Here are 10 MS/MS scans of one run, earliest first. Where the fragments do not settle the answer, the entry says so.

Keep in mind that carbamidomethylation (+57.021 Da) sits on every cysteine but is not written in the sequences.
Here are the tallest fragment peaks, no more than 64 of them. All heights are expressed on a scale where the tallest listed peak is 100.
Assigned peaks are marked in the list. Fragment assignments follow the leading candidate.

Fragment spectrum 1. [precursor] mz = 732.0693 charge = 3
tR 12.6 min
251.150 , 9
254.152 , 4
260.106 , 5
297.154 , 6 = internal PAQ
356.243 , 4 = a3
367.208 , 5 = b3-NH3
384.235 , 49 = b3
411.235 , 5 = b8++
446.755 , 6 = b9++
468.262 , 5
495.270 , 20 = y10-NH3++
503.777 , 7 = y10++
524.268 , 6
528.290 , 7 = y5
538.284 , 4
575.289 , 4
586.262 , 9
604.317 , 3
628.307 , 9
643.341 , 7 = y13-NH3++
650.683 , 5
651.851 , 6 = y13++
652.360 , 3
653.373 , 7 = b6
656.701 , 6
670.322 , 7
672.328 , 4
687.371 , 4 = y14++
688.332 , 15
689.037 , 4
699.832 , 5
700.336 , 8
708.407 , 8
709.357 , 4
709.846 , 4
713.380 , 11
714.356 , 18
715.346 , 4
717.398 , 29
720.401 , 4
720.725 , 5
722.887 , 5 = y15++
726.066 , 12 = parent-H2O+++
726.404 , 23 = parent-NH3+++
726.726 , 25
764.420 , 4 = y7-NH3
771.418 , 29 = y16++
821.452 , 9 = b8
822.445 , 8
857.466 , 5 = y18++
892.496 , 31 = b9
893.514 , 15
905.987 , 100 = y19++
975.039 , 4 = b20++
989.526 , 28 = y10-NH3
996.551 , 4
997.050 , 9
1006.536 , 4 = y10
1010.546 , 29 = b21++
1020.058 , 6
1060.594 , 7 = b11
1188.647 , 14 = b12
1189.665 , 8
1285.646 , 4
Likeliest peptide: LNRPATPAAPAQPAGPRPNAAR (prob. 99%)
Chemical formula: C94H156N34O27
Matched intensity: 61%
Organism: Myxococcus xanthus

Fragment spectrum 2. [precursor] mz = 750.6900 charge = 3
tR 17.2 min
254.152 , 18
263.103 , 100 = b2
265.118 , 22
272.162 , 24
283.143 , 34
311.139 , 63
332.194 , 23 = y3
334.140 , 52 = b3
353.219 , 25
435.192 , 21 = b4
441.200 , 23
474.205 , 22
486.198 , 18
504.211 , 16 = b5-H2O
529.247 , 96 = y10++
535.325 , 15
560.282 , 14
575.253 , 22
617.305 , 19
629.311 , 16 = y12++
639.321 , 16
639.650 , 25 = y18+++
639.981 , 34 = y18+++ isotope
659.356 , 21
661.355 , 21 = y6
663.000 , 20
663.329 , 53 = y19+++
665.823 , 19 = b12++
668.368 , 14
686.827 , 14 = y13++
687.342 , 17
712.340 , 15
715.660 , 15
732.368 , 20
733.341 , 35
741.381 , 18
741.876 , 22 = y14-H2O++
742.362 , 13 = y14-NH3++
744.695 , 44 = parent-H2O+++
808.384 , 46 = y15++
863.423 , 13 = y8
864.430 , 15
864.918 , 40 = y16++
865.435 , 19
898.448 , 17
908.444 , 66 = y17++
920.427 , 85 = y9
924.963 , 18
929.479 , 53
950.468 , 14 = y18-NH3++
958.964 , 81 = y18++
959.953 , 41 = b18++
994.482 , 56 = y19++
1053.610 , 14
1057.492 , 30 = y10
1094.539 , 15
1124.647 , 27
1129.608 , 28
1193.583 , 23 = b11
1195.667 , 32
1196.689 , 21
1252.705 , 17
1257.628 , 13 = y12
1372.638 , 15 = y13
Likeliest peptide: DFATSIDKN[Deamidated]TVHGSDSLENAK (prob. 99%)
Chemical formula: C94H148N26O38
Matched intensity: 58%
Organism: Myxococcus xanthus

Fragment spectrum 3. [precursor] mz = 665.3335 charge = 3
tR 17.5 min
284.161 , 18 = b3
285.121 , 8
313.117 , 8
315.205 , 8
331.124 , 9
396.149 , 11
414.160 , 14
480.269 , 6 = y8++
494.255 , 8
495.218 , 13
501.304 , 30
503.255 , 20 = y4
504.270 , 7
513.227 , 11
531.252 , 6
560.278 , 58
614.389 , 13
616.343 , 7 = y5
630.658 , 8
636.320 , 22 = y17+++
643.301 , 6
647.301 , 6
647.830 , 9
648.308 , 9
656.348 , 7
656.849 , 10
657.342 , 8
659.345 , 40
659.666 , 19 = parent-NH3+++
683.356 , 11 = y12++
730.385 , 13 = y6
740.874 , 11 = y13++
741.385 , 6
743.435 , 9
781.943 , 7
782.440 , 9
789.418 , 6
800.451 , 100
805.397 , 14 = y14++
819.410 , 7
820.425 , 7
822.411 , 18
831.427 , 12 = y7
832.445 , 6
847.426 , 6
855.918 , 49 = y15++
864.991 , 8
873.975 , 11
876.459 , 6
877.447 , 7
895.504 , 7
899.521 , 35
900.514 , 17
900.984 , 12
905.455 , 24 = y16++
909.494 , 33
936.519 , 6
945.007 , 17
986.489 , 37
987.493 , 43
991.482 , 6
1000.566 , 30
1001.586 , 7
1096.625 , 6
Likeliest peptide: SPVTEDVGLDKTNIQAER and a sodium ion in place of a proton (+21.982 Da), position not fixed by the fragments (prob. 90%)

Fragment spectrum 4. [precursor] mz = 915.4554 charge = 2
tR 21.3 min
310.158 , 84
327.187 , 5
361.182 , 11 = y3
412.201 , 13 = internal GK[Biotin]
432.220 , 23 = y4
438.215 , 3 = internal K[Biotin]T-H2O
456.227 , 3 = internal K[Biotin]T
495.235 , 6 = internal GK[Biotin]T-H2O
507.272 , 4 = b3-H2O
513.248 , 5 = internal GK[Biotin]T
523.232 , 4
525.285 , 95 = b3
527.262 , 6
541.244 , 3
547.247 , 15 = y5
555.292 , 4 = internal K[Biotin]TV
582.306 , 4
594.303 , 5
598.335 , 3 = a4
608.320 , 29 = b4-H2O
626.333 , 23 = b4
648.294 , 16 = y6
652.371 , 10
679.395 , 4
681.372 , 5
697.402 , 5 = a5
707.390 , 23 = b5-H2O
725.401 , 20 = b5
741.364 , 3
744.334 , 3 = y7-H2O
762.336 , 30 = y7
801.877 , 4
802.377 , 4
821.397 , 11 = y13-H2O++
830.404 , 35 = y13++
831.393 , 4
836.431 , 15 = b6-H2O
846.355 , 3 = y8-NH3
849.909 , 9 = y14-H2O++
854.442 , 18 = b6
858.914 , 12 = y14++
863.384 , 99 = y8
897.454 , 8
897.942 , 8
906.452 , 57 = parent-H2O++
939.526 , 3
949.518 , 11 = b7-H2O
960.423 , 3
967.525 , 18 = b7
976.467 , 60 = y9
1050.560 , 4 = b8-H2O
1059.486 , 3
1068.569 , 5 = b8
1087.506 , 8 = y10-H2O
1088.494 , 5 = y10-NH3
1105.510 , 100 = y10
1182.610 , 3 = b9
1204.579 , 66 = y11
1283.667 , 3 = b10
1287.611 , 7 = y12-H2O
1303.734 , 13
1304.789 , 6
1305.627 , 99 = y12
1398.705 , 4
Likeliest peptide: LGK[Biotin]TVEITNTDAEGR (prob. 90%)
Chemical formula: C76H128N22O28S
Matched intensity: 84%
Organism: Myxococcus xanthus

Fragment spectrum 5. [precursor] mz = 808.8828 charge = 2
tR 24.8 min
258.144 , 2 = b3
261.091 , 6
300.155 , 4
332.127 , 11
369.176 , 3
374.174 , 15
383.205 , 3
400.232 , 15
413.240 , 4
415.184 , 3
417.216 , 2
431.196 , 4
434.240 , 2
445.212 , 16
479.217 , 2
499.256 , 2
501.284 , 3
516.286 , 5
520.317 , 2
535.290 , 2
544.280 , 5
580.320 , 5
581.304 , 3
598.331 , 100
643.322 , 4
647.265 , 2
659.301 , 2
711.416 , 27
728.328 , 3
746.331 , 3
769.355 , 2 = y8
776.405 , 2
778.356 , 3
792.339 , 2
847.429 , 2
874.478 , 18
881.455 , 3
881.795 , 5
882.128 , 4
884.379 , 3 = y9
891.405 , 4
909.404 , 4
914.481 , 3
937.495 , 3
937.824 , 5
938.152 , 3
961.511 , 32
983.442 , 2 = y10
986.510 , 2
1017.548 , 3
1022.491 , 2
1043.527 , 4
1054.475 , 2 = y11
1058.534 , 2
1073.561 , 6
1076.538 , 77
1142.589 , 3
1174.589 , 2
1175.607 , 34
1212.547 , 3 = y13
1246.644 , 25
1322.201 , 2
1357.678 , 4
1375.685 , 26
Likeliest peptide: AVSFGTAVDGALDHGEA (prob. 75%); else anything else (prob. 25%)

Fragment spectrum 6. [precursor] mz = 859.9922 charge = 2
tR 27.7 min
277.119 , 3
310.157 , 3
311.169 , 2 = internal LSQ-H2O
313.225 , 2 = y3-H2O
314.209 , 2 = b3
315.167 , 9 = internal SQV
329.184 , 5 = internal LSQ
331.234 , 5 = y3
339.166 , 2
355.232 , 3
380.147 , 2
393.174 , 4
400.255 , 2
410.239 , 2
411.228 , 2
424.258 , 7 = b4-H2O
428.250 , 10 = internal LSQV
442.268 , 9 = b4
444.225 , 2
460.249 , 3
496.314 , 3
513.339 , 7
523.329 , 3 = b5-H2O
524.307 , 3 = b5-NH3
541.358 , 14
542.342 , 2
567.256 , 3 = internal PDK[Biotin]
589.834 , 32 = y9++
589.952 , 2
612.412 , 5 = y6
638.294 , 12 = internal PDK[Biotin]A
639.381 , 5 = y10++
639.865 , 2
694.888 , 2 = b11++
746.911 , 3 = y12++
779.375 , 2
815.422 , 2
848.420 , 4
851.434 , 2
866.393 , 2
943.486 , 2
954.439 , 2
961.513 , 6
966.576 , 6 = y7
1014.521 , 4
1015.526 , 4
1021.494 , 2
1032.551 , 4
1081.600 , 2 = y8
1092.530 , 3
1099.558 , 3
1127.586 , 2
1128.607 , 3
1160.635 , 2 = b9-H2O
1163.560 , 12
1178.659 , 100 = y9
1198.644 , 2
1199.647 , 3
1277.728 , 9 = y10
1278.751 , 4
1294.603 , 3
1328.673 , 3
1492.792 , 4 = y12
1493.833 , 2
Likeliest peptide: LLSQVPDK[Biotin]APIIAK (prob. 90%)
Chemical formula: C79H135N19O21S
Matched intensity: 65%

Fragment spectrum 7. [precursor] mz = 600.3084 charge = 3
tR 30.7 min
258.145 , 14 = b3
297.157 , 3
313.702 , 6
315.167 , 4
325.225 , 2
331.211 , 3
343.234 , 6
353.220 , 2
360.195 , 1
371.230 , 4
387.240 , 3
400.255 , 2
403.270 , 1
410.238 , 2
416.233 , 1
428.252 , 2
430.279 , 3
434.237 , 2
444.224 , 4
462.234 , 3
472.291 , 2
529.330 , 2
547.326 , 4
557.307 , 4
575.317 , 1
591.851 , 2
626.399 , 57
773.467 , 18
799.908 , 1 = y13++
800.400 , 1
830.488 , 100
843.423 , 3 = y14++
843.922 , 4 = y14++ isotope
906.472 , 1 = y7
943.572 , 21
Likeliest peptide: LSGQFTMKDFVEQIR (prob. 60%); else anything else (prob. 40%)

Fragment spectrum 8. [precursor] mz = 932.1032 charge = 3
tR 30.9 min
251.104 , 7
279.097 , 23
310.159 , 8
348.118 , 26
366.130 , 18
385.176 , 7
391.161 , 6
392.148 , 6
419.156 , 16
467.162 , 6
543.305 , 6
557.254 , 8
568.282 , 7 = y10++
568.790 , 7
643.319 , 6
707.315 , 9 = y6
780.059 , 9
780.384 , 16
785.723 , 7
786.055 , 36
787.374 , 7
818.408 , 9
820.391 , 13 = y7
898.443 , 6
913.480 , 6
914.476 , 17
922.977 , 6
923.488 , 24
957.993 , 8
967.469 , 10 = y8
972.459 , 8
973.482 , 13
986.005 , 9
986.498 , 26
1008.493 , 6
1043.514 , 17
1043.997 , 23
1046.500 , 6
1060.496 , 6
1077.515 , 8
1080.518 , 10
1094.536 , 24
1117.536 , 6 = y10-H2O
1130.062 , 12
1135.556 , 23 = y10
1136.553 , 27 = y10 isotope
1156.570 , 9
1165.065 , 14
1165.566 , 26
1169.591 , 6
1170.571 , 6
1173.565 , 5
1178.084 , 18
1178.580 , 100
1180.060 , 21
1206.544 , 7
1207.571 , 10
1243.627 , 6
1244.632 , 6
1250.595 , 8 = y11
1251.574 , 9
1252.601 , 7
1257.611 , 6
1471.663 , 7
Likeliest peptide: QIKTGDDDFGLMGYDPAFLNTANCK isolated at M+3 (prob. 60%); else anything else (prob. 40%)

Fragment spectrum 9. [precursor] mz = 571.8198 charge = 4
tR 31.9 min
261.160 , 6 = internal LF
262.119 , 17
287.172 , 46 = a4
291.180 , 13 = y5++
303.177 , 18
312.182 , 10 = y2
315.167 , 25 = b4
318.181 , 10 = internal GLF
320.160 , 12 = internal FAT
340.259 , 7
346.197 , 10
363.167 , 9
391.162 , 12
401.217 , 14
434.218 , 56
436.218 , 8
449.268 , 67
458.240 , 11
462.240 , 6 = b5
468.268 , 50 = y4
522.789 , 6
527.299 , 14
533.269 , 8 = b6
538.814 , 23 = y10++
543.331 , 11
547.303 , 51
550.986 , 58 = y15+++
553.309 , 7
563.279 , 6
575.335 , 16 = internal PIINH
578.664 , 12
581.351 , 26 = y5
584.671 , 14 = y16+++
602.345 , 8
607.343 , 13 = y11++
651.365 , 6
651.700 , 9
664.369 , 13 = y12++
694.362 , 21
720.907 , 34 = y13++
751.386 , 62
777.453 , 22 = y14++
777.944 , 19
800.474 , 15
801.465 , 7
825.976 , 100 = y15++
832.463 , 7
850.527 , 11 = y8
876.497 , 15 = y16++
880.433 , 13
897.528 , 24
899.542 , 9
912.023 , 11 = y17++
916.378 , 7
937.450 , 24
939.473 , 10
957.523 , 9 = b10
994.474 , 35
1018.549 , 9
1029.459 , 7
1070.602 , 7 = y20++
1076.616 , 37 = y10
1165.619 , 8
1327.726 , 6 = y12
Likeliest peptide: SGGLFATPIINHPEVGILGVHR (prob. 99%)
Chemical formula: C104H166N30O28
Matched intensity: 49%

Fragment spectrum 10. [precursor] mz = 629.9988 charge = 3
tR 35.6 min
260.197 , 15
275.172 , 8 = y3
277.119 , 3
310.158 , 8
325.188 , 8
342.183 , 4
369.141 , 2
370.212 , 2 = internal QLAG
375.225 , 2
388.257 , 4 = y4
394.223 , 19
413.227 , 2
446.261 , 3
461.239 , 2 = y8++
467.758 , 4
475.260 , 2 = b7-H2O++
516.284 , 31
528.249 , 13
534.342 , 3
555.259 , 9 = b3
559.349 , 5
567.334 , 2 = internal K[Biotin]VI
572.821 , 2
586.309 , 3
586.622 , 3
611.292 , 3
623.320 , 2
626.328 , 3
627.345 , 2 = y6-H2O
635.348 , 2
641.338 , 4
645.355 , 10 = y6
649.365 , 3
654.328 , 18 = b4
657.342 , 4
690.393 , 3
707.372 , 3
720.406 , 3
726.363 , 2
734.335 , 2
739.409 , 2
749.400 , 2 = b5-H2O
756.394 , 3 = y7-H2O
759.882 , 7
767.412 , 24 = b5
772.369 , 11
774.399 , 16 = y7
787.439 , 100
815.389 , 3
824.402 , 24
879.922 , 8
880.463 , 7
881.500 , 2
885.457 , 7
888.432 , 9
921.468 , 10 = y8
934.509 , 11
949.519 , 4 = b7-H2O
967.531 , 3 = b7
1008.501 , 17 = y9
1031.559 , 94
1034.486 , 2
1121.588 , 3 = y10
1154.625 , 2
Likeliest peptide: AEK[Biotin]VIISFEEQLAGK (prob. 90%)
Chemical formula: C85H138N20O26S
Matched intensity: 24%
Organism: Myxococcus xanthus

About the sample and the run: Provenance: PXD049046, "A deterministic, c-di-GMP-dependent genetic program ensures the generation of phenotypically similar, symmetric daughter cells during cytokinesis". The sample originates from Myxococcus xanthus. Cells with biotin 100 µM and cephalexin 35 µg/ml for 4 h; RIPA lysis, streptavidin bead enrichment, on-bead trypsin digest, C18 desalting; nanoLC C18 40 min gradient, Orbitrap Exploris 480, data-dependent acquisition. Conditions of this sample: material: cells; treatment: biotin 100 µM and cephalexin 35 µg/ml; time: 4 h; medium: 1% CTT liquid medium; extract: streptavidin enrichment of biotinylated proteins, on-bead tryptic digest. Protease used: trypsin. Peptides were fragmented with HCD and the spectra were recorded on Orbitrap Exploris 480.